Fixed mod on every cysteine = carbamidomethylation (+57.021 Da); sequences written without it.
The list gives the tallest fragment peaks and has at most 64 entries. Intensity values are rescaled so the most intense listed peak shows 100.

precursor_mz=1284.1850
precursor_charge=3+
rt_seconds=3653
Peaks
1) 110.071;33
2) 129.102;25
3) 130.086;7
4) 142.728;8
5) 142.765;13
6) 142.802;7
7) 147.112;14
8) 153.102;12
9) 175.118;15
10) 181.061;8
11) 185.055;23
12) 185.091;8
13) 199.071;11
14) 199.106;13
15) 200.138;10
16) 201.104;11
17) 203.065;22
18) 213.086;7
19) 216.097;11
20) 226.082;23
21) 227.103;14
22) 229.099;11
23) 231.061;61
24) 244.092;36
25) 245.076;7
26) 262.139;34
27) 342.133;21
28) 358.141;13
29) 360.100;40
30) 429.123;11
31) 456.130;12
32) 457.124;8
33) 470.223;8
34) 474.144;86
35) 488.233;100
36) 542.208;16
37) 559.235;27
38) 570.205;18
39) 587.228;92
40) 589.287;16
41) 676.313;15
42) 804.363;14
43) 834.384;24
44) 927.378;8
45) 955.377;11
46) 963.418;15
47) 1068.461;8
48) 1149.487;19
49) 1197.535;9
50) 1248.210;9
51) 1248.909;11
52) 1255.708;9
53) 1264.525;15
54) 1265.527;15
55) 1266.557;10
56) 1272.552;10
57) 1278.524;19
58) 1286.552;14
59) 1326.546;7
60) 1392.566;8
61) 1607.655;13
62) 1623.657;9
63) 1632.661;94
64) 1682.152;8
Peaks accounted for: 147.112 y1 +K, 262.139 y2 +D, 488.233 y4 +PE, 589.287 y5 +T, 676.313 y6 +S, 834.384 y8 +GT, 963.418 y9 +E, 1149.487 y11 +GE, 1264.525 y12 +N(+0.98), 1392.566 y13 +Q, 1607.655 y15 +SQ, 1632.661 y29++, 231.061 b2 +DD, 360.100 b3 +E, 474.144 b4 +N, 587.228 b5 +I, 1682.152 b30++, 129.102 y1-H2O, 130.086 y1-NH3, 470.223 y4-H2O, 1265.527 y23-H2O++, 1623.657 y29-H2O++, 456.130 b4-H2O, 457.124 b4-NH3, 570.205 b5-NH3, 203.065 a2, 559.235 a5, 1278.524 p-NH3+++, 199.106 internal-TP, 201.104 internal-PM-CO, 216.097 internal-SQ, 226.082 internal-EN-H2O, 227.103 internal-PE, 229.099 internal-PM, 244.092 internal-EN, 245.076 internal-DE, 358.141 internal-PME, 110.071 imm(H)
Putative peptide: DDENIPMETEETHLEETTESQQN(+0.98)GEEGTSTPEDK 0.90
Elemental formula: C153H236N40O74S; Monoisotopic mass: 3849.5654 Da; Matched intensity: 77%; Protein match: SWI/SNF-related matrix-associated actin-dependent regulator of chromatin subfamily E member 1 (SMARCE1, Q969G3); Taxon: Homo sapiens; Precursor neutral mass: 3849.533 Da

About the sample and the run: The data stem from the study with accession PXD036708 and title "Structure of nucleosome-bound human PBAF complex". The sample under study is from Homo sapiens. Experimental condition: strain: Expi293F; material: purified recombinant PBAF complex bound to acetylated nucleosome; treatment: DSS cross-linking with ADP-BeF3. Proteolytic enzyme: trypsin. How were the spectra acquired? On Q Exactive, using HCD.